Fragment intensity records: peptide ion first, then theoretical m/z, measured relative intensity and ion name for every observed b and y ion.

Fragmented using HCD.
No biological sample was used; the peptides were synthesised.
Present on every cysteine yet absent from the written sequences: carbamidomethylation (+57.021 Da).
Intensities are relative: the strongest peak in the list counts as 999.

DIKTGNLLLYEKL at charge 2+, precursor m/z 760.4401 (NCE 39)
- mz 132.1019; rel 67; assignment y1
- mz 229.1183; rel 95; assignment b2
- mz 260.1969; rel 999; assignment y2
- mz 315.1663; rel 13; assignment b6++
- mz 357.2133; rel 67; assignment b3
- mz 389.2395; rel 189; assignment y3
- mz 458.2609; rel 149; assignment b4
- mz 552.3028; rel 270; assignment y4
- mz 629.3253; rel 108; assignment b6
- mz 646.3846; rel 27; assignment y11++
- mz 665.3868; rel 135; assignment y5
- mz 742.4094; rel 162; assignment b7
- mz 778.4709; rel 40; assignment y6
- mz 855.4935; rel 81; assignment b8
- mz 891.5550; rel 13; assignment y7
- mz 968.5775; rel 27; assignment b9
- mz 1062.6194; rel 40; assignment y9
- mz 1163.6670; rel 67; assignment y10
- mz 1291.7620; rel 27; assignment y11

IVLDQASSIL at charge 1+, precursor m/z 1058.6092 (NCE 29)
- mz 213.1598; rel 589; assignment b2
- mz 326.2438; rel 210; assignment b3
- mz 419.2500; rel 30; assignment y4
- mz 441.2708; rel 320; assignment b4
- mz 490.2871; rel 20; assignment y5
- mz 569.3293; rel 440; assignment b5
- mz 618.3457; rel 70; assignment y6
- mz 640.3665; rel 999; assignment b6
- mz 727.3985; rel 300; assignment b7
- mz 814.4305; rel 330; assignment b8
- mz 846.4567; rel 50; assignment y8
- mz 927.5146; rel 120; assignment b9

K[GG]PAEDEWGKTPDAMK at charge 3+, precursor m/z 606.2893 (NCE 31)
- mz 147.1128; rel 340; assignment y1
- mz 278.1533; rel 100; assignment y2
- mz 340.1979; rel 110; assignment b2
- mz 349.1904; rel 290; assignment y3
- mz 395.7100; rel 30; assignment y7++
- mz 411.2350; rel 60; assignment b3
- mz 424.2207; rel 60; assignment y8++
- mz 464.2173; rel 40; assignment y4
- mz 485.7169; rel 20; assignment b7++
- mz 514.2276; rel 20; assignment b8++
- mz 517.2604; rel 180; assignment y9++
- mz 540.2776; rel 60; assignment b4
- mz 561.2701; rel 380; assignment y5
- mz 578.2751; rel 80; assignment b9++
- mz 581.7817; rel 130; assignment y10++
- mz 628.7990; rel 120; assignment b10++
- mz 639.2952; rel 70; assignment y11++
- mz 655.3046; rel 170; assignment b5
- mz 662.3178; rel 340; assignment y6
- mz 677.3253; rel 20; assignment b11++
- mz 703.8165; rel 130; assignment y12++
- mz 734.8388; rel 140; assignment b12++
- mz 739.3350; rel 320; assignment y13++
- mz 784.3472; rel 320; assignment b6
- mz 787.8614; rel 999; assignment y14++
- mz 790.4128; rel 80; assignment y7
- mz 835.8776; rel 60; assignment b14++
- mz 847.4342; rel 380; assignment y8
- mz 970.4265; rel 130; assignment b7
- mz 1027.4480; rel 120; assignment b8
- mz 1033.5135; rel 90; assignment y9
- mz 1162.5562; rel 20; assignment y10
- mz 1256.5906; rel 20; assignment b10

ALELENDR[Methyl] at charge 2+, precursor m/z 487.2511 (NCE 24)
- mz 185.1284; rel 589; assignment b2
- mz 189.1346; rel 50; assignment y1
- mz 274.1272; rel 30; assignment y4++
- mz 304.1616; rel 40; assignment y2
- mz 314.1711; rel 290; assignment b3
- mz 330.6692; rel 20; assignment y5++
- mz 395.1905; rel 60; assignment y6++
- mz 418.2045; rel 210; assignment y3
- mz 427.2551; rel 40; assignment b4
- mz 451.7325; rel 110; assignment y7++
- mz 547.2471; rel 470; assignment y4
- mz 556.2977; rel 10; assignment b5
- mz 660.3311; rel 679; assignment y5
- mz 789.3737; rel 999; assignment y6
- mz 902.4578; rel 10; assignment y7

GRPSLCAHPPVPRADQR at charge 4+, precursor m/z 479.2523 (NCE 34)
- mz 175.1190; rel 160; assignment y1
- mz 214.1299; rel 50; assignment b2
- mz 303.1775; rel 709; assignment y2
- mz 336.1683; rel 60; assignment b6++
- mz 345.8613; rel 170; assignment y9+++
- mz 371.7014; rel 50; assignment y6++
- mz 391.5476; rel 20; assignment y10+++
- mz 398.2146; rel 30; assignment b4
- mz 415.2267; rel 40; assignment y11+++
- mz 418.2045; rel 30; assignment y3
- mz 421.2356; rel 40; assignment y7++
- mz 440.2163; rel 170; assignment b8++
- mz 469.7620; rel 350; assignment y8++
- mz 488.7427; rel 40; assignment b9++
- mz 489.2416; rel 40; assignment y4
- mz 511.2987; rel 70; assignment b5
- mz 518.2883; rel 999; assignment y9++
- mz 537.9439; rel 120; assignment b15+++
- mz 567.6265; rel 20; assignment y15+++
- mz 580.6301; rel 40; assignment b16+++
- mz 586.8178; rel 70; assignment y10++
- mz 622.3364; rel 40; assignment y11++
- mz 645.3427; rel 10; assignment y5
- mz 671.3293; rel 90; assignment b6
- mz 702.3517; rel 40; assignment y12++
- mz 742.3665; rel 370; assignment b7
- mz 802.4097; rel 30; assignment y14++
- mz 879.4254; rel 110; assignment b8

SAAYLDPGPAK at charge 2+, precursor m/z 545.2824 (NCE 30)
- mz 147.1128; rel 10; assignment y1
- mz 159.0764; rel 430; assignment b2
- mz 230.1135; rel 280; assignment b3
- mz 315.2027; rel 60; assignment y3
- mz 372.2242; rel 50; assignment y4
- mz 393.1768; rel 60; assignment b4
- mz 430.7292; rel 20; assignment y8++
- mz 469.2769; rel 999; assignment y5
- mz 506.2609; rel 10; assignment b5
- mz 584.3038; rel 200; assignment y6
- mz 697.3879; rel 360; assignment y7
- mz 860.4512; rel 310; assignment y8
- mz 931.4883; rel 340; assignment y9

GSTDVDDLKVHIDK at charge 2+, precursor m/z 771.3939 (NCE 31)
- mz 145.0608; rel 290; assignment b2
- mz 147.1128; rel 260; assignment y1
- mz 262.1397; rel 799; assignment y2
- mz 361.1354; rel 619; assignment b4
- mz 375.2238; rel 460; assignment y3
- mz 460.2038; rel 230; assignment b5
- mz 512.2827; rel 729; assignment y4
- mz 575.2308; rel 50; assignment b6
- mz 584.2856; rel 120; assignment b11++
- mz 591.3299; rel 340; assignment y10++
- mz 611.3511; rel 509; assignment y5
- mz 648.8433; rel 230; assignment y11++
- mz 690.2577; rel 130; assignment b7
- mz 698.3412; rel 280; assignment b13++
- mz 699.3672; rel 470; assignment y12++
- mz 742.8832; rel 70; assignment y13++
- mz 803.3417; rel 160; assignment b8
- mz 852.5302; rel 370; assignment y7
- mz 967.5571; rel 350; assignment y8
- mz 1030.5051; rel 270; assignment b10
- mz 1082.5841; rel 999; assignment y9
- mz 1167.5641; rel 260; assignment b11
- mz 1181.6525; rel 350; assignment y10
- mz 1280.6481; rel 130; assignment b12
- mz 1296.6794; rel 190; assignment y11

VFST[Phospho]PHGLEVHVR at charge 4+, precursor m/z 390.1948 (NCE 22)
- mz 175.1190; rel 30; assignment y1
- mz 206.1268; rel 70; assignment y3++
- mz 247.1441; rel 110; assignment b2
- mz 255.6610; rel 110; assignment y4++
- mz 274.1874; rel 40; assignment y2
- mz 316.1788; rel 20; assignment y8+++
- mz 348.5297; rel 310; assignment y9+++
- mz 408.8677; rel 20; assignment y10+++
- mz 411.2463; rel 90; assignment y3
- mz 437.8784; rel 330; assignment y11+++
- mz 473.7645; rel 120; assignment y8++
- mz 486.9012; rel 999; assignment y12+++
- mz 510.3147; rel 40; assignment y4
- mz 522.2909; rel 280; assignment y9++
- mz 612.7979; rel 30; assignment y10++
- mz 639.3573; rel 40; assignment y5
- mz 656.3139; rel 190; assignment y11++
- mz 809.4628; rel 50; assignment y7

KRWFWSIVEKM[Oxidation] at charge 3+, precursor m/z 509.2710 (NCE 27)
- mz 166.0532; rel 549; assignment y1
- mz 261.6332; rel 90; assignment y4++
- mz 294.1482; rel 240; assignment y2
- mz 318.1753; rel 80; assignment y5++
- mz 361.6913; rel 40; assignment y6++
- mz 402.7188; rel 380; assignment b5++
- mz 423.1908; rel 320; assignment y3
- mz 446.2348; rel 290; assignment b6++
- mz 471.2827; rel 50; assignment b3
- mz 502.7769; rel 230; assignment b7++
- mz 522.2592; rel 999; assignment y4
- mz 552.3111; rel 90; assignment b8++
- mz 616.8324; rel 90; assignment b9++
- mz 618.3511; rel 110; assignment b4
- mz 635.3433; rel 350; assignment y5
- mz 680.8799; rel 180; assignment b10++
- mz 722.3753; rel 529; assignment y6
- mz 804.4304; rel 170; assignment b5
- mz 891.4624; rel 130; assignment b6
- mz 908.4546; rel 50; assignment y7
- mz 1004.5465; rel 90; assignment b7
- mz 1103.6149; rel 50; assignment b8
- mz 1232.6575; rel 60; assignment b9

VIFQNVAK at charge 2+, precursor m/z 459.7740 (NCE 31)
- mz 147.1128; rel 160; assignment y1
- mz 213.1598; rel 250; assignment b2
- mz 218.1499; rel 60; assignment y2
- mz 317.2183; rel 30; assignment y3
- mz 353.6978; rel 60; assignment y6++
- mz 360.2282; rel 20; assignment b3
- mz 410.2398; rel 40; assignment y7++
- mz 431.2613; rel 110; assignment y4
- mz 488.2867; rel 10; assignment b4
- mz 559.3198; rel 140; assignment y5
- mz 602.3297; rel 10; assignment b5
- mz 706.3882; rel 999; assignment y6
- mz 819.4723; rel 120; assignment y7

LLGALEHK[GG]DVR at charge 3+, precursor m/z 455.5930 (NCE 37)
- mz 175.1190; rel 160; assignment y1
- mz 227.1754; rel 50; assignment b2
- mz 274.1874; rel 999; assignment y2
- mz 384.7092; rel 190; assignment y5++
- mz 389.2143; rel 100; assignment y3
- mz 449.2305; rel 40; assignment y6++
- mz 505.7725; rel 70; assignment y7++
- mz 541.2911; rel 70; assignment y8++
- mz 569.8018; rel 160; assignment y9++
- mz 626.3439; rel 40; assignment y10++
- mz 631.3522; rel 270; assignment y4
- mz 768.4111; rel 420; assignment y5
- mz 897.4537; rel 320; assignment y6
- mz 1010.5378; rel 90; assignment y7
- mz 1081.5748; rel 20; assignment y8
- mz 1138.5963; rel 30; assignment y9

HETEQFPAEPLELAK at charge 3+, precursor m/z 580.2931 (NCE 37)
- mz 147.1128; rel 250; assignment y1
- mz 218.1499; rel 180; assignment y2
- mz 267.1088; rel 799; assignment b2
- mz 331.2340; rel 230; assignment y3
- mz 335.7103; rel 110; assignment y6++
- mz 368.1565; rel 210; assignment b3
- mz 460.2766; rel 230; assignment y4
- mz 484.2766; rel 200; assignment y9++
- mz 497.1991; rel 529; assignment b4
- mz 573.3607; rel 110; assignment y5
- mz 625.2576; rel 979; assignment b5
- mz 670.4134; rel 999; assignment y6
- mz 761.3646; rel 160; assignment b13++
- mz 772.3260; rel 470; assignment b6
- mz 799.4560; rel 200; assignment y7
- mz 870.4931; rel 340; assignment y8
- mz 940.4159; rel 30; assignment b8
- mz 967.5459; rel 370; assignment y9

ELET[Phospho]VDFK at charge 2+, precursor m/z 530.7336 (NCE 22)
- mz 147.1128; rel 210; assignment y1
- mz 243.1339; rel 190; assignment b2
- mz 294.1812; rel 709; assignment y2
- mz 372.1765; rel 40; assignment b3
- mz 409.2082; rel 999; assignment y3
- mz 409.6702; rel 320; assignment y6++
- mz 466.2122; rel 80; assignment y7++
- mz 508.2766; rel 280; assignment y4
- mz 689.2906; rel 380; assignment y5
- mz 767.2859; rel 90; assignment b6
- mz 818.3332; rel 470; assignment y6
- mz 931.4172; rel 30; assignment y7

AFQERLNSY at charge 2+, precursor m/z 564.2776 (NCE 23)
- mz 182.0812; rel 310; assignment y1
- mz 219.1128; rel 390; assignment b2
- mz 269.1132; rel 509; assignment y2
- mz 347.1714; rel 140; assignment b3
- mz 383.1561; rel 70; assignment y3
- mz 430.2247; rel 70; assignment b7++
- mz 455.2249; rel 410; assignment y7++
- mz 473.7407; rel 250; assignment b8++
- mz 476.2140; rel 40; assignment b4
- mz 496.2402; rel 30; assignment y4
- mz 528.7591; rel 190; assignment y8++
- mz 632.3151; rel 120; assignment b5
- mz 652.3413; rel 120; assignment y5
- mz 745.3992; rel 240; assignment b6
- mz 781.3839; rel 480; assignment y6
- mz 859.4421; rel 569; assignment b7
- mz 909.4424; rel 999; assignment y7
- mz 946.4741; rel 310; assignment b8
- mz 1056.5109; rel 30; assignment y8